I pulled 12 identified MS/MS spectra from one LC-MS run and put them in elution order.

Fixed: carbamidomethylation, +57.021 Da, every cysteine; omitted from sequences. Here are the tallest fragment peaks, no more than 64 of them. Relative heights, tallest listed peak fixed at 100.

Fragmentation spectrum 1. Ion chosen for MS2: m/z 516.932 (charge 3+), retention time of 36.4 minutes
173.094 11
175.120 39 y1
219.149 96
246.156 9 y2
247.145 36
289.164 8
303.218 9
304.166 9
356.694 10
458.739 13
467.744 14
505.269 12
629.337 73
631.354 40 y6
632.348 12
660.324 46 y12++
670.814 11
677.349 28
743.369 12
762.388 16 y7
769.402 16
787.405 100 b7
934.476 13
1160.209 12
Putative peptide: TKGDQEKMSQGLAR (good, 90%)
PTMs: none
Share of listed intensity explained: 39%

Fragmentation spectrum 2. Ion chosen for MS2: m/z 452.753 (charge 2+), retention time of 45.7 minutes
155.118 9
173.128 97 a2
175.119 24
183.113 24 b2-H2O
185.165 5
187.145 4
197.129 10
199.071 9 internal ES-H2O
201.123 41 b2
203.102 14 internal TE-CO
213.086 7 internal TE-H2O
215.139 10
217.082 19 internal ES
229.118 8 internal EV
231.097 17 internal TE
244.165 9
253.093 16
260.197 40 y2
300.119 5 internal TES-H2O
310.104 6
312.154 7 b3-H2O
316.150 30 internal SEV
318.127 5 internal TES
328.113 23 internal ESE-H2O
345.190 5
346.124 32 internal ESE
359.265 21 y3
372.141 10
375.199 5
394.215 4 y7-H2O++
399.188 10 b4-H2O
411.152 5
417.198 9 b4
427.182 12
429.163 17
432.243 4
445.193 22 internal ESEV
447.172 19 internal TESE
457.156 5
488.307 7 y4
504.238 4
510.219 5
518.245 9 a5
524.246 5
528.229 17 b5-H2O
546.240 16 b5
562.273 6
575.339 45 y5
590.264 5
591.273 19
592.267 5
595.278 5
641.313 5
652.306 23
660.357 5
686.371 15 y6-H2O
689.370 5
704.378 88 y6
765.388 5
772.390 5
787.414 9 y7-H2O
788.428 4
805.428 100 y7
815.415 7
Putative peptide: VTESEVIK (firm, 99%)
PTMs: none
Share of listed intensity explained: 74%

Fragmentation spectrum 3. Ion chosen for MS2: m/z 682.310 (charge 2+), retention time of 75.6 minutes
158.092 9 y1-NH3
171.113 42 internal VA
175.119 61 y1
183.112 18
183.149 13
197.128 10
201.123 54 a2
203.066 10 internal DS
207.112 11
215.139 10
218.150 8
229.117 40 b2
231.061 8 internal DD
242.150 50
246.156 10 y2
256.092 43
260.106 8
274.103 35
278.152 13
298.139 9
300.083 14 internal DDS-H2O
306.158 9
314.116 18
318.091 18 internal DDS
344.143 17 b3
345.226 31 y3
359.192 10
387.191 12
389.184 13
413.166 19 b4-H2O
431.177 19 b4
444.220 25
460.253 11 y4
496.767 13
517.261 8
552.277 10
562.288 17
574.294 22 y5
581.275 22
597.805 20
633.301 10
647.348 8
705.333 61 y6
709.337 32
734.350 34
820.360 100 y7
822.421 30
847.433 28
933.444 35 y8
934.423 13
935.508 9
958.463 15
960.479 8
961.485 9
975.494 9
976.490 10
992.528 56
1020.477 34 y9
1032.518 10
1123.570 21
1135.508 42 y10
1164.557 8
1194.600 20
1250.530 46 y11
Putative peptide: IDDSLDMNDVAR (firm, 99%)
PTMs: none
Share of listed intensity explained: 49%

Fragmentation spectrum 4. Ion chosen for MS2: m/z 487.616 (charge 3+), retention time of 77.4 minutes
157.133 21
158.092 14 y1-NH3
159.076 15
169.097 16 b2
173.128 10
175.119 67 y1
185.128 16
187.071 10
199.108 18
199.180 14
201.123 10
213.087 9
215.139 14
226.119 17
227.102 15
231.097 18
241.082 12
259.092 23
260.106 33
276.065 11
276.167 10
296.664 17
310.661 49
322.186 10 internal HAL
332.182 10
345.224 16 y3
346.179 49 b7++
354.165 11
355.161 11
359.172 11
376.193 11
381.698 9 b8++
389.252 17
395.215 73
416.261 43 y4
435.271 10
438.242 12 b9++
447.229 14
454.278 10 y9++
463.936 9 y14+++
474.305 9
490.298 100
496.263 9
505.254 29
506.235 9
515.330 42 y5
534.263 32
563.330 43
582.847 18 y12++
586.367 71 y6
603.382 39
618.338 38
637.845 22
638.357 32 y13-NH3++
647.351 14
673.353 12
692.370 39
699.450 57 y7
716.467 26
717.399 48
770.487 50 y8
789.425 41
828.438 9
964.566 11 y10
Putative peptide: APQSLGHALAVAAVR (firm, 99%)
PTMs: none
Share of listed intensity explained: 34%
Likely also present: LEAAEAAGVLSASGGR (3+, m/z 486.92): 376.19 y4, 447.23 y5, 534.26 y6, 647.35 y7

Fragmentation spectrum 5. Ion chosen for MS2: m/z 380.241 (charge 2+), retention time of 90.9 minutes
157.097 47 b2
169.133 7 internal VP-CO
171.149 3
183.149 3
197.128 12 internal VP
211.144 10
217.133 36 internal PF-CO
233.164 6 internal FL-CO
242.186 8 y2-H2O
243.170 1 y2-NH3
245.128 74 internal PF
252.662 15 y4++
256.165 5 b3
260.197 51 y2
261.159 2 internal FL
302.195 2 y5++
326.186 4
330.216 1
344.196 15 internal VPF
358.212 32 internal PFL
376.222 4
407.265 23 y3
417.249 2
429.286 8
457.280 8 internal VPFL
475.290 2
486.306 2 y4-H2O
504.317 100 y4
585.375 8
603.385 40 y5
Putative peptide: GVVPFLK (firm, 99%)
PTMs: none
Share of listed intensity explained: 92%

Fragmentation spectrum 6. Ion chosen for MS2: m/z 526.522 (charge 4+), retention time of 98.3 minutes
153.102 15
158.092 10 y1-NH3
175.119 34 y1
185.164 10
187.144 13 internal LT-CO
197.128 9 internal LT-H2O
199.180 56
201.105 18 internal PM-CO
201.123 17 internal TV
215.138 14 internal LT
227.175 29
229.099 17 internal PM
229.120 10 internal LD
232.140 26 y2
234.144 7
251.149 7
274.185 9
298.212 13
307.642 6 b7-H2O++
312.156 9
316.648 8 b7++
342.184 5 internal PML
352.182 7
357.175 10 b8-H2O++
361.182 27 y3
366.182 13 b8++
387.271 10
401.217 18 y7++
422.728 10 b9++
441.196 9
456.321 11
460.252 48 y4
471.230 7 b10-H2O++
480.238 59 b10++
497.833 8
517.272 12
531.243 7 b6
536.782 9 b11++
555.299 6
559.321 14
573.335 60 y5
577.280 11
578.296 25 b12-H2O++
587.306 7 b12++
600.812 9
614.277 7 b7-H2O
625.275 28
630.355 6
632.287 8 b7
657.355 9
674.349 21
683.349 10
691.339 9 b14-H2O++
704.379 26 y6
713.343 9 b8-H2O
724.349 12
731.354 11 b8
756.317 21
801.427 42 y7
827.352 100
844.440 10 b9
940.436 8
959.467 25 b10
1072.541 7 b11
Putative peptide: AGHGHATVLDLTEPMLVEGR (firm, 99%)
PTMs: none
Share of listed intensity explained: 58%
Likely also present: LIAMGFMDR (2+, m/z 527.26): 227.18 b2, 298.21 b3, 625.28 y5, 756.32 y6, 827.35 y7, 940.44 y8

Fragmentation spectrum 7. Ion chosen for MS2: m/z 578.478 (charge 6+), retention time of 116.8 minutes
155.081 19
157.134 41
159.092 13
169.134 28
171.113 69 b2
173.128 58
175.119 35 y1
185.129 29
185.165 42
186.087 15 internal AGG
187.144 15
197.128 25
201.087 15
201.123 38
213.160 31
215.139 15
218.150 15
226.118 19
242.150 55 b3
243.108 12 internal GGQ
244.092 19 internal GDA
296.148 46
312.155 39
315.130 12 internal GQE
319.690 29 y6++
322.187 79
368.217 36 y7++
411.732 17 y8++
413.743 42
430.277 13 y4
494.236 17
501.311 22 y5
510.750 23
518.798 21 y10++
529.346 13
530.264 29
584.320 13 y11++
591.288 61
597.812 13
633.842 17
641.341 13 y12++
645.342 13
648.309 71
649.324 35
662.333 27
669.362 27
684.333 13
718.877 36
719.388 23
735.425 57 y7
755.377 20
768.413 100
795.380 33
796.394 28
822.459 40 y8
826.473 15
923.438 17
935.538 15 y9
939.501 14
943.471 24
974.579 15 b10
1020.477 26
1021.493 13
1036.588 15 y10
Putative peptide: AVALGAQHILLGDAEIVAAGGQENMTLSPHAAALR (good, 90%)
PTMs: none
Share of listed intensity explained: 28%

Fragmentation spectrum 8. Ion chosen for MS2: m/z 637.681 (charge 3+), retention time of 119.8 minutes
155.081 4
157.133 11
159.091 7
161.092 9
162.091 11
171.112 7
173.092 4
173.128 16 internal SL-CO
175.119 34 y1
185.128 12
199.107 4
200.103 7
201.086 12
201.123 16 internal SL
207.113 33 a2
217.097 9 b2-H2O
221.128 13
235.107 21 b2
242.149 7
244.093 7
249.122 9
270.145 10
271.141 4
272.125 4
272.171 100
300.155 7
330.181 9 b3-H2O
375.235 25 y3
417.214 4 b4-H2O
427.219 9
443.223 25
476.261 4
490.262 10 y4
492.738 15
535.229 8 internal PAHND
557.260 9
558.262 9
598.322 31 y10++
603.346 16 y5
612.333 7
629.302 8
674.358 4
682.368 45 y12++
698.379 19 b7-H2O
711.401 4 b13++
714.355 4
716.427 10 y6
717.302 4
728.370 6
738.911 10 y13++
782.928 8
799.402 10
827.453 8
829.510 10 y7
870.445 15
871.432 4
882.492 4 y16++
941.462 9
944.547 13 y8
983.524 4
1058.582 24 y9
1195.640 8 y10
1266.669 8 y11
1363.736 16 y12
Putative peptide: FSLSLPAHNDLLLDSIR (firm, 99%)
PTMs: none
Share of listed intensity explained: 49%

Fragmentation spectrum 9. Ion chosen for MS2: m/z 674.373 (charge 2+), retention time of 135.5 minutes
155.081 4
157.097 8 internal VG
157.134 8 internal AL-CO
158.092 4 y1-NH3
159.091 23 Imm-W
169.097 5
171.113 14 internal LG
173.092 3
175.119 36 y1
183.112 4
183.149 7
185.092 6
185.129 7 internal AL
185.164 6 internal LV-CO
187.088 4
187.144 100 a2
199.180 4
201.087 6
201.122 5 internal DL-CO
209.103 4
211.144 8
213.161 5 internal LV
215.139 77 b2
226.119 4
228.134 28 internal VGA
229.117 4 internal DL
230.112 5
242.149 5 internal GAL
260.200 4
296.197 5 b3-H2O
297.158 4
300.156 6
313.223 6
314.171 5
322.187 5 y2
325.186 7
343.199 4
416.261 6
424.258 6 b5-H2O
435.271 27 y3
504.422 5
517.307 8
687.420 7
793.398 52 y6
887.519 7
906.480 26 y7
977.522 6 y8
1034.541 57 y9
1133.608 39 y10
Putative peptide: TLVGALGWDLFR (firm, 99%)
PTMs: none
Share of listed intensity explained: 81%

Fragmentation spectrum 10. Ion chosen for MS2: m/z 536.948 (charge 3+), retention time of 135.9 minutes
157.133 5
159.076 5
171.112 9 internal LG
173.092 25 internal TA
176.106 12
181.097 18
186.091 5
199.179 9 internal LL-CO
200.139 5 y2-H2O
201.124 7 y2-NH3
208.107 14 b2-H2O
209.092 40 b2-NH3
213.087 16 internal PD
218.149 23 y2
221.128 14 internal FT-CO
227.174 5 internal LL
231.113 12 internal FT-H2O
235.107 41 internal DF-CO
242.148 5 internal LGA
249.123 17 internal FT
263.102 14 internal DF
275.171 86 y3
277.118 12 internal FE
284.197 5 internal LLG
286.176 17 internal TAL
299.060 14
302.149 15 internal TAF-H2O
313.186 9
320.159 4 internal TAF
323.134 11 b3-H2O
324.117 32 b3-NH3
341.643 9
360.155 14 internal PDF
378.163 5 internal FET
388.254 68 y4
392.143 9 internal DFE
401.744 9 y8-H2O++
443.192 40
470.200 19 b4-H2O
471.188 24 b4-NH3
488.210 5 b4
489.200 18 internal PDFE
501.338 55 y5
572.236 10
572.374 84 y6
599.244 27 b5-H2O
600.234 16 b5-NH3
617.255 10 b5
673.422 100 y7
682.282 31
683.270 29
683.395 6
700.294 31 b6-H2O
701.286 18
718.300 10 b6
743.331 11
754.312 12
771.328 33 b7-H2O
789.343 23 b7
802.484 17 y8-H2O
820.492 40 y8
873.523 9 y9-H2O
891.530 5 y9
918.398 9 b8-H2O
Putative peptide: QPDFETAFTALLGAK (firm, 99%)
PTMs: none
Share of listed intensity explained: 82%

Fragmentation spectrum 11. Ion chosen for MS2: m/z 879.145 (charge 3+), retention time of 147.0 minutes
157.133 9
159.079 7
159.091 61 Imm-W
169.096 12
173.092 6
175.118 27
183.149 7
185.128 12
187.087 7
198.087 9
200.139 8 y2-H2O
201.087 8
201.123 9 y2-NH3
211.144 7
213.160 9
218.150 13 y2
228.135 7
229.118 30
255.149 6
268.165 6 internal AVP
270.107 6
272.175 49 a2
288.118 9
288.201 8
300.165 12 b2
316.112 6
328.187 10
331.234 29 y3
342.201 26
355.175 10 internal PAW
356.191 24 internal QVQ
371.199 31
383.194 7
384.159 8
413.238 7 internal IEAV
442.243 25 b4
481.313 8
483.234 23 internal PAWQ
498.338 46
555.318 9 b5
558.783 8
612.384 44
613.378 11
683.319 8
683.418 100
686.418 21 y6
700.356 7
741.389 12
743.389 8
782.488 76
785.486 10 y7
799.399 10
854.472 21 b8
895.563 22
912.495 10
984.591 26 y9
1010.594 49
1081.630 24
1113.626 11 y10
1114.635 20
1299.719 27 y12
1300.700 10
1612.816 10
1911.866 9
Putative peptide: WIAAIEAVPAWQSVEAQVQQVLAK (good, 90%)
PTMs: none
Share of listed intensity explained: 34%

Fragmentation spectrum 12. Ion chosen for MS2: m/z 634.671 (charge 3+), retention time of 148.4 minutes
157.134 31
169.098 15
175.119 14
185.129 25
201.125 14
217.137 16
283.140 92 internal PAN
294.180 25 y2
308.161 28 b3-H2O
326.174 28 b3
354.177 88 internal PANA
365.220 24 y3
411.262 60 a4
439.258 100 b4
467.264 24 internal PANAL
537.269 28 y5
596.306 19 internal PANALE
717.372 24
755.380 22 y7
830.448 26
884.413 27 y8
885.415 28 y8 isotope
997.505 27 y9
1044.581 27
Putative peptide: (-17.03)-QTIILPANALEAFGDAFK (good, 90%)
PTMs: cyclisation to pyroglutamate on the N-terminus
Share of listed intensity explained: 76%

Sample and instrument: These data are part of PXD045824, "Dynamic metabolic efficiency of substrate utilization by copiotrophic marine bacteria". Species in the dataset: Alteromonas macleodii and Ruegeria pomeroyi DSS-3. Two copiotrophic marine bacteria, Ruegeria pomeroyi DSS-3 and Alteromonas macleodii MIT1002, were grown in batch culture on glucose, acetate, or both at equal carbon equivalents. Growth, uptake, respiration and gene and protein expression were followed through the growth cycle to understand determinants of bacterial growth and carbon use efficiency. Proteomes of biological triplicates were measured by label-free LC-MS/MS. Experimental condition: strain: DSS-3; material: cells; medium: acetate. Cleavage enzyme: trypsin. Measured on Orbitrap Fusion.